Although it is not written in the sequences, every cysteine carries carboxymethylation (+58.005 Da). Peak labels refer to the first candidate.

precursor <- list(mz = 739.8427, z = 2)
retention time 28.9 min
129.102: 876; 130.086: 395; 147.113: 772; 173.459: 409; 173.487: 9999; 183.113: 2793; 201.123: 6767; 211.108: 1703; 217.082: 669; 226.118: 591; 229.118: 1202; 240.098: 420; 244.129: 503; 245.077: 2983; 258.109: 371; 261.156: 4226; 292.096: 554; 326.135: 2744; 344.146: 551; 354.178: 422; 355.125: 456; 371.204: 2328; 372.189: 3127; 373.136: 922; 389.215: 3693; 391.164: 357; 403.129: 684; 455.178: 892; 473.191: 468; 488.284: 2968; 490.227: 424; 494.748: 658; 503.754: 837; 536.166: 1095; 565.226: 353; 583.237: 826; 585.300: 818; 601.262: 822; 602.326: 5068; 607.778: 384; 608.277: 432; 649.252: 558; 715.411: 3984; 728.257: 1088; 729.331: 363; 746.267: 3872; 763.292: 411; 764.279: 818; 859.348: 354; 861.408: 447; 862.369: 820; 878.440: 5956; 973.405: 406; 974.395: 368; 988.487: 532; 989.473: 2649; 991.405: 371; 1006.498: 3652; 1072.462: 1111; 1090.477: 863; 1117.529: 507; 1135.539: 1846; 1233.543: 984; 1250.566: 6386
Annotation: y(1) +K (147.113) | y(2) +N (261.156) | y(3) +Q (389.215) | y(4) +V (488.284) | y(5) +N (602.326) | y(6) +L (715.411) | y(7) +M(diox) (878.440) | y(8) +Q (1006.498) | y(8)²⁺ (503.754) | y(9) +E (1135.539) | y(10) +D (1250.566) | b(2) +EV (229.118) | b(3) +D (344.146) | b(4) +E (473.191) | b(6) +QM(diox) (764.279) | b(8) +LN (991.405) | b(9) +V (1090.477) | y(1)-H2O (129.102) | y(1)-NH3 (130.086) | y(2)-NH3 (244.129) | y(3)-H2O (371.204) | y(3)-NH3 (372.189) | y(5)-NH3 (585.300) | y(7)-NH3 (861.408) | y(8)-NH3 (989.473) | y(9)-H2O (1117.529) | y(10)-NH3 (1233.543) | b(2)-H2O (211.108) | b(3)-H2O (326.135) | b(4)-H2O (455.178) | b(5)-H2O (583.237) | b(6)-H2O (746.267) | b(7)-H2O (859.348) | b(9)-H2O (1072.462) | a(2) (201.123) | internal DE-CO (217.082) | internal EQ-H2O (240.098) | internal DE (245.077) | internal EQ (258.109) | internal QM(diox) (292.096) | internal DEQ-H2O (355.125) | internal DEQ (373.136) | internal M(diox)LN (391.164) | internal DEQM(diox) (536.166)
Best candidate: EVDEQM(diox)LNVQNK [0.90]
Modified residues: dioxidation on M6
Formula: C59H99N17O25S
Residues the ladder does not order: E1-V2

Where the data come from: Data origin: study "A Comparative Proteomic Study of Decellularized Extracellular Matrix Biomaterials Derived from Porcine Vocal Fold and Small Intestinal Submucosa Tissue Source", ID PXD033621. The biological source of the sample is Sus scrofa. Vocal fold dECM made by NaCl lysis, nuclease and isopropanol washes, then cryomilling. Lysates run as a single stacking gel band, reduced with DTT, alkylated with iodoacetic acid, trypsin digested. Nano-LC C18 3 h gradient, Orbitrap Fusion, HCD top speed. The sample: material: small intestinal submucosa; treatment: decellularized (commercial). Digestion was done with trypsin. Instrument of acquisition: Orbitrap Fusion.